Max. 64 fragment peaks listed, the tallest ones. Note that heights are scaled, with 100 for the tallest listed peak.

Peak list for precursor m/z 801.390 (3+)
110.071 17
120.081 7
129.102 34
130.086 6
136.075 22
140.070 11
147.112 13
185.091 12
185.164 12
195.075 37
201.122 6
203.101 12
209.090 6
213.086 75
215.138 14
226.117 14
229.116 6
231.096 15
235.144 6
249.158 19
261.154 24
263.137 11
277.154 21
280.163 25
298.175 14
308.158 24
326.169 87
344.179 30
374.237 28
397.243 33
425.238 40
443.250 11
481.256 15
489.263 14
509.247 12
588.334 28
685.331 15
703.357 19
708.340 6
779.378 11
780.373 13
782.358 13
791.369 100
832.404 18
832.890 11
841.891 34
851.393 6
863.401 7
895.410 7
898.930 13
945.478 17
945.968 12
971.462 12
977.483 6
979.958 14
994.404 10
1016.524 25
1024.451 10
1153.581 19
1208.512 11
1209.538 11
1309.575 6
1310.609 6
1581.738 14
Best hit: ETLVYLTPDSEHALEDVDLNK via the M+1 peak
Conf.: probable, 90%
Next best: none close
Elemental formula: C105H165N25O39
Calculated mass: 2400.1697 Da
From protein: tRNA methyltransferase 10 homolog B (TRMT10B, Q6PF06)
Residues: 206-226
Species: Homo sapiens
Order not shown by the fragments: E1-T2, Y5-L6, P8-D9, S10-E11
Fragment matches:
mz,ion
110.071,imm(H)
129.102,y1-H2O
130.086,y1-NH3
136.075,imm(Y)
147.112,y1
201.122,int. DL-CO
203.101,a2
213.086,b2-H2O
215.138,int. TL
229.116,int. DL
231.096,b2
235.144,int. VY-CO
249.158,int. YL-CO
261.154,y2
263.137,int. VY
277.154,int. YL
326.169,b3-H2O
344.179,b3
374.237,y3
425.238,b4-H2O
443.250,b4
489.263,y4
588.334,y5
685.331,y12²⁺
703.357,y6
782.358,y14-H2O²⁺
791.369,y14²⁺
832.404,y7
832.890,y15-H2O²⁺
841.891,y15²⁺
945.478,y8
971.462,y17-NH3²⁺
979.958,y17²⁺
1016.524,y9
1153.581,y10
1581.738,y14

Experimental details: The biological material was derived from Homo sapiens. Fragmentation was done with HCD.